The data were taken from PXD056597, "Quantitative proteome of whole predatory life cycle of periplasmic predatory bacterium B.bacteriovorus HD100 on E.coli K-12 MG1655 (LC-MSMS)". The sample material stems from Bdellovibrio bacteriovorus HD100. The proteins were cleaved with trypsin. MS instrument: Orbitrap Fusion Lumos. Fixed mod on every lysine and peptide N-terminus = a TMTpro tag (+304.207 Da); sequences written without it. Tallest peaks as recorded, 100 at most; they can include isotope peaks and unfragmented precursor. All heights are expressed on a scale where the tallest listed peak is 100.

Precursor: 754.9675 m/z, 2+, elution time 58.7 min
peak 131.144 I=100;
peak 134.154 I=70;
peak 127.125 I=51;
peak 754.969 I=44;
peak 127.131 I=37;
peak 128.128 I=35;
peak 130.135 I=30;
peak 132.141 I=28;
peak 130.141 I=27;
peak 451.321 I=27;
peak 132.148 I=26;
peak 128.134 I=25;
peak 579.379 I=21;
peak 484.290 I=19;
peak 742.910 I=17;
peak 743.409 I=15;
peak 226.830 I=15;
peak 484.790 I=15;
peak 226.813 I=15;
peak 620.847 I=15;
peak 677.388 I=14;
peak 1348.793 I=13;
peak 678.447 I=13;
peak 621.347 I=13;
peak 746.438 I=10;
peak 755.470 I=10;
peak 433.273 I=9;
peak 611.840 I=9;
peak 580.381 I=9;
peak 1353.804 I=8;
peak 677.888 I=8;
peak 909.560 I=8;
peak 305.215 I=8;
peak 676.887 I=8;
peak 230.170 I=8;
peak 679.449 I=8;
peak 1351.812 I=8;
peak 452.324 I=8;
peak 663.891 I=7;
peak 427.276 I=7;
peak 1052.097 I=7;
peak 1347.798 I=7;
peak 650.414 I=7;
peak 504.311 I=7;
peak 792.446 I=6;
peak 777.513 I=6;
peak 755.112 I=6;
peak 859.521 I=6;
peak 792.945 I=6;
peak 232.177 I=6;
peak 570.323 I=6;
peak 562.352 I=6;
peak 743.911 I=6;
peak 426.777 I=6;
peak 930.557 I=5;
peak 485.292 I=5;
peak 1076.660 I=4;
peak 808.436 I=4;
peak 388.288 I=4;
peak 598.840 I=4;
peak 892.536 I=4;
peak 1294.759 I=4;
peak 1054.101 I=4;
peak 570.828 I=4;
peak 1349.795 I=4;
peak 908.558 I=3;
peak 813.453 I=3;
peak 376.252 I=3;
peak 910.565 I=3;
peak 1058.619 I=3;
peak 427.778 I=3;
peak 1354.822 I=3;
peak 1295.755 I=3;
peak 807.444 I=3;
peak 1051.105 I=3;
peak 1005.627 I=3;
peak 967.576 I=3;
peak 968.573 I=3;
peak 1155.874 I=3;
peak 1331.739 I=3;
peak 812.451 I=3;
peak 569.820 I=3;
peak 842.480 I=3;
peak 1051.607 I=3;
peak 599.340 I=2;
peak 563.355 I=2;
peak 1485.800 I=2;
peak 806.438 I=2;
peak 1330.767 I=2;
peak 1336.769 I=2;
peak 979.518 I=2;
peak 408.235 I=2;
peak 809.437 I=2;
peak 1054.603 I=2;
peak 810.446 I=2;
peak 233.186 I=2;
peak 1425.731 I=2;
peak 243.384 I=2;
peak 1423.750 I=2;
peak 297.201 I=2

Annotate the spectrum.
451.321: y1
579.379: y2
650.414: y3
892.536: y5
1005.627: y6
1076.660: y7
433.273: b1
504.311: b2
746.438: b4
859.521: b5
930.557: b6
1058.619: b7
562.352: y2-NH3
754.969: prec++
305.215: cleaved tag
127.125: reporter ion
127.131: reporter ion
128.128: reporter ion
128.134: reporter ion
130.135: reporter ion
130.141: reporter ion
131.144: reporter ion
132.141: reporter ion
132.148: reporter ion
134.154: reporter ion
452.324: y1 iso1
563.355: y2-NH3 iso1
580.381: y2 iso1
755.470: prec++ iso1

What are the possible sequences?
QALELAQK (secure)
Likely interfering peptide: KDDGNTIMVVQK (3+), giving y3 678.447, y4 777.513, y5 908.558, b3 967.576